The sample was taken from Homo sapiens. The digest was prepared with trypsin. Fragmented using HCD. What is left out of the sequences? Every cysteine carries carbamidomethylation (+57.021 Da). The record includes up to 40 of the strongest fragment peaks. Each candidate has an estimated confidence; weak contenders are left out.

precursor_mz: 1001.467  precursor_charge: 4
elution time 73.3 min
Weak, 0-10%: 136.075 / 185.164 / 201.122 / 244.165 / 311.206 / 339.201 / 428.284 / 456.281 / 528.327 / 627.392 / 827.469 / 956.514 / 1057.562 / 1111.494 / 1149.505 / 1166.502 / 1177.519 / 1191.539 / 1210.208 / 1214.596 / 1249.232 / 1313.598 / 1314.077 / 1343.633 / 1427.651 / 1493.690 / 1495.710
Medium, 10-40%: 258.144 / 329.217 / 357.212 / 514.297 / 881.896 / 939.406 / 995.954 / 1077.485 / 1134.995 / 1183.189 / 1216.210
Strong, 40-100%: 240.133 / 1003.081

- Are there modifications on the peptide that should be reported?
  The answer is no.

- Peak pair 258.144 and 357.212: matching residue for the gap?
  Taking the difference yields 99.068, in agreement with valine (V), residue mass 99.068.

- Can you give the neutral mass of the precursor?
  4001.839 Da, i.e. (m/z − 1.00728) × 4.

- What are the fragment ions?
  244.165 (y2 +PK), 528.327 (y4 +RQ), 627.392 (y5 +V), 827.469 (y7 +AE), 956.514 (y8 +E), 1214.596 (y10 +EE), 1343.633 (y11 +E), 881.896 (y15(2+)), 939.406 (y16(2+) +D), 995.954 (y17(2+) +I), 1077.485 (y18(2+) +Y), 1134.995 (y19(2+) +D), 1191.539 (y20(2+) +I), 1111.494 (y29(3+)), 1149.505 (y30(3+) +N), 1183.189 (y31(3+) +T), 1216.210 (y32(3+) +V), 1249.232 (y33(3+) +V), 258.144 (b3 +GSL), 357.212 (b4 +V), 456.281 (b5 +V), 240.133 (b3-H2O), 339.201 (b4-H2O), 329.217 (a4), 428.284 (a5), 201.122 (int SL), 136.075 (imm(Y))

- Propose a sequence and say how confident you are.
  GSLVVTNGGVEHDLDQIDYIDSCTAEEEEAEVRQPK
Confidence in the match: confident, 99%

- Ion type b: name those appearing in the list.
  b3, b4 and b5.